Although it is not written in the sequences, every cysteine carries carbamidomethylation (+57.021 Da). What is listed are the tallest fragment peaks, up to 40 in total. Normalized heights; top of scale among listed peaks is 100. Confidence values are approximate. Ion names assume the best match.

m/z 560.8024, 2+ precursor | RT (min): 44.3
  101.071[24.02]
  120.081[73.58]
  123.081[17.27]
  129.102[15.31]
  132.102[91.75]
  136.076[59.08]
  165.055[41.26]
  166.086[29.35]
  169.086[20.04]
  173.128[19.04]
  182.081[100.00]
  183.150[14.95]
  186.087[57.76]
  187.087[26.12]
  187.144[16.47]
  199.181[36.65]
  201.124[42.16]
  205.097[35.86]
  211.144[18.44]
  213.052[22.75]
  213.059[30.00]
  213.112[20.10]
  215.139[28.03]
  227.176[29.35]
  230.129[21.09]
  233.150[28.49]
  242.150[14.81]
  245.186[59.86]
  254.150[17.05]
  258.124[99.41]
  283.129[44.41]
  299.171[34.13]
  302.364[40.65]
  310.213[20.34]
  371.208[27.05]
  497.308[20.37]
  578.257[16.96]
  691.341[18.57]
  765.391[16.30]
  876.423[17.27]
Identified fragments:
132.102 y1 +L
245.186 y2 +L
205.097 b2 +FG
578.257 b6
691.341 b7 +L
876.423 b9 +GQ
227.176 y2-H2O
187.087 b2-H2O
258.124 b3-H2O
299.171 internal QLG
101.071 immonium Q
120.081 immonium F
Putative peptide: FGASSQLGQLL [firm, 99%]
Modified residues: none
Formula: C50H81N13O16
Calculated monoisotopic mass: 1119.5924 Da
Explained intensity: 39%
Precursor neutral mass: 1119.590 Da
Specificity: one end was not made by the enzyme
Stretches of unproven order: F1-G2, A3-Q6, G8-Q9

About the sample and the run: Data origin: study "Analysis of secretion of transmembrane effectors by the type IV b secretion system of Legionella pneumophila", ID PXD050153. The sample derives from Legionella pneumophila. The sample was digested using trypsin. Precursors were fragmented using HCD; instrument: Q Exactive.